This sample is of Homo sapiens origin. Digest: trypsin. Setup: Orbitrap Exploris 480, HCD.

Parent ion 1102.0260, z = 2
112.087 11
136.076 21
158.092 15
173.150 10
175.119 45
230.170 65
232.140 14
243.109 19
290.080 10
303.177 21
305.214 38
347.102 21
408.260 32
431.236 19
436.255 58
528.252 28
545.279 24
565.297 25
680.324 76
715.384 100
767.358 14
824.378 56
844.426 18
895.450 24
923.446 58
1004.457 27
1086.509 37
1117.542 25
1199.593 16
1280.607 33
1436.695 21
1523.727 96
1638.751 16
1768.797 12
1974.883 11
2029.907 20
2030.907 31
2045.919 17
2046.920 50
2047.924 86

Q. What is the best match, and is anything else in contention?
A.
1) (tmtpro)-MEDSGVYLC(cam)EGINQAGR [near certain, 99%]

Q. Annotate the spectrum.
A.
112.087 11 imm R-NH3
136.076 21 imm Y
158.092 15 y1-NH3
173.150 10 ?
175.119 45 y1
230.170 65 ?
232.140 14 y2
243.109 19 int(NQ)
290.080 10 int(C(cam)E)
303.177 21 y3
305.214 38 tag ion
347.102 21 int(C(cam)EG)
408.260 32 a1
431.236 19 y4
436.255 58 b1
528.252 28 y5-NH3
545.279 24 y5
565.297 25 b2
680.324 76 b3
715.384 100 y7
767.358 14 b4
824.378 56 b5
844.426 18 y8
895.450 24 a6
923.446 58 b6
1004.457 27 y9
1086.509 37 b7
1117.542 25 y10
1199.593 16 b8
1280.607 33 y11
1436.695 21 y13
1523.727 96 y14
1638.751 16 y15
1768.797 12 ?
1974.883 11 ?
2029.907 20 ?
2030.907 31 ?
2045.919 17 ?
2046.920 50 ?
2047.924 86 ?

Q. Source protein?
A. Vascular cell adhesion protein 1 (VCAM1, P19320), residues 571 to 587.